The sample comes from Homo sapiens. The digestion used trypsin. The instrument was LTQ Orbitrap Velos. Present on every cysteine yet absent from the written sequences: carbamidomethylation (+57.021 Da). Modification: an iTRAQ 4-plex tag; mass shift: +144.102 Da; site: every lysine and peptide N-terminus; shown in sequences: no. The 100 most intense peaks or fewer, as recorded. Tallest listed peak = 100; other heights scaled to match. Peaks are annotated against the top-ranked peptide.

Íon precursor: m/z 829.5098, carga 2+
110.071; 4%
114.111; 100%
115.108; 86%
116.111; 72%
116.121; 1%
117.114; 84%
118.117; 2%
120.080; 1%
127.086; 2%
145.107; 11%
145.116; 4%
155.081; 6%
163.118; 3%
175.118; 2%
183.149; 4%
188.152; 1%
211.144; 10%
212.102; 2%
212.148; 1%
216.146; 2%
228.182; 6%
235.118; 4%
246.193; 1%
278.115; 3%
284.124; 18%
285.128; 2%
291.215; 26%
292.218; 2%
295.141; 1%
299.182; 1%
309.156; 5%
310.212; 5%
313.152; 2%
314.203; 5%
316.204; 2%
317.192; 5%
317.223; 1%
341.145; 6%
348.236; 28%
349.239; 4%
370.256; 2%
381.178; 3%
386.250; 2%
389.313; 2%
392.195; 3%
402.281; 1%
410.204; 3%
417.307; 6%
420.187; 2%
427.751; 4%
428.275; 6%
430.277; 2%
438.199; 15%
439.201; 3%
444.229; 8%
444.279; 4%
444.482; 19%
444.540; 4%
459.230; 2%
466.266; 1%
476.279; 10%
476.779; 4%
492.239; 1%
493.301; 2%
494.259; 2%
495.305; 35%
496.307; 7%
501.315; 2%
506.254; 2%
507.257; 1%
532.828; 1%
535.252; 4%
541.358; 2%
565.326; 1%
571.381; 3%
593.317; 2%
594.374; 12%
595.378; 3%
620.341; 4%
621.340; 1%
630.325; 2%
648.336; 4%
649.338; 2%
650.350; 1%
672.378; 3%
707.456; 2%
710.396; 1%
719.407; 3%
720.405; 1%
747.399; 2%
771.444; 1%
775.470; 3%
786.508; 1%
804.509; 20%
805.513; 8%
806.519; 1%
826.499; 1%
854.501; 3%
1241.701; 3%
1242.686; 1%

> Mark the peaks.
291.215 [y1+], 348.236 [y2+], 495.305 [y3+], 594.374 [y4+], 707.456 [y5+], 804.509 [y6+], 1241.701 [y11+], 417.307 [b1+], 571.381 [b3+], 854.501 [b6+], 427.751 [b6++], 476.279 [b7++], 389.313 [a1+], 826.499 [a6+], 212.102 [int. GPG], 284.124 [int. PGE], 309.156 [int. PGPG], 310.212 [int. PLV], 341.145 [int. GPGE], 381.178 [int. PGEP], 438.199 [int. PGPGE], 494.259 [int. PGEPL], 535.252 [int. PGPGEP], 120.080 [immonium F], 145.107 [cleaved tag], 114.111 [reporter ion], 115.108 [reporter ion], 116.111 [reporter ion], 116.121 [reporter ion], 117.114 [reporter ion], 118.117 [reporter ion isotope], 285.128 [int. PGE isotope], 292.218 [y1+ isotope], 349.239 [y2+ isotope], 439.201 [int. PGPGE isotope], 476.779 [b7++ isotope], 496.307 [y3+ isotope], 595.378 [y4+ isotope], 805.513 [y6+ isotope], 806.519 [y6+ 2nd isotope], 1242.686 [y11+ isotope]

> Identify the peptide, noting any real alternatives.
- KPGPGEPLVFGK: very high, 99%

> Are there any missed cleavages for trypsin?
No, none.